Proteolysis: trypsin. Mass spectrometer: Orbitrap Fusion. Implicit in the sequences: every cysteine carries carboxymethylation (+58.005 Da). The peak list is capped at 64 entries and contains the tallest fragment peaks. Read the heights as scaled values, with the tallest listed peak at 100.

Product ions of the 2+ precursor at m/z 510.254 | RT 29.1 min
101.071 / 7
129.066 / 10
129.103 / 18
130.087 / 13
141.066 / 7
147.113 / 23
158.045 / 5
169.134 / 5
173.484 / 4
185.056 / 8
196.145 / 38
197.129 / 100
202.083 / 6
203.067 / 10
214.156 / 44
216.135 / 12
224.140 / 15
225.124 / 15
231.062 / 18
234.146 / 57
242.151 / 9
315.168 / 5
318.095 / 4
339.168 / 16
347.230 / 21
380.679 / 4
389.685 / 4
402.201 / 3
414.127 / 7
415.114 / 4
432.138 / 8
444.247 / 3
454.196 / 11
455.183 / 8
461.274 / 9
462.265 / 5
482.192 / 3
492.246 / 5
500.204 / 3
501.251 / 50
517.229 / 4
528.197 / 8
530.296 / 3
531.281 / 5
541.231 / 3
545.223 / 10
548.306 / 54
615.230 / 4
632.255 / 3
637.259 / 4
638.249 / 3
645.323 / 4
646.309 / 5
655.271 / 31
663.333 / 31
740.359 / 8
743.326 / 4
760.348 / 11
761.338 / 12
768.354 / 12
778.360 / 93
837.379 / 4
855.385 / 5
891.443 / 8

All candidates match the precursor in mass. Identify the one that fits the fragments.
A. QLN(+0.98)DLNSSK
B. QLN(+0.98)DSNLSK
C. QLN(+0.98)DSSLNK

B, which is QLN(+0.98)DSNLSK. Tally of matched b and y ions: 8 for A, 10 for B and 8 for C.

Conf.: confident
Assigned peaks:
  147.11 y1+
  234.15 y2+
  347.23 y3+
  461.27 y4+
  548.31 y5+
  663.33 y6+
  778.36 y7+
  389.69 y7++
  891.44 y8+
  242.15 b2+
  129.10 y1-H2O+
  130.09 y1-NH3+
  216.14 y2-H2O+
  444.25 y4-NH3+
  530.30 y5-H2O+
  531.28 y5-NH3+
  645.32 y6-H2O+
  646.31 y6-NH3+
  760.35 y7-H2O+
  761.34 y7-NH3+
  380.68 y7-H2O++
  224.14 b2-H2O+
  225.12 b2-NH3+
  339.17 b3-H2O+
  454.20 b4-H2O+
  455.18 b4-NH3+
  541.23 b5-H2O+
  655.27 b6-H2O+
  768.35 b7-H2O+
  855.39 b8-H2O+
  101.07 a1+
  214.16 a2+
  501.25 p-H2O++
  185.06 internal DS-H2O
  202.08 internal SN
  203.07 internal DS
  231.06 internal N(+0.98)D
  315.17 internal SNL
  318.10 internal N(+0.98)DS
  402.20 internal SNLS
  432.14 internal N(+0.98)DSN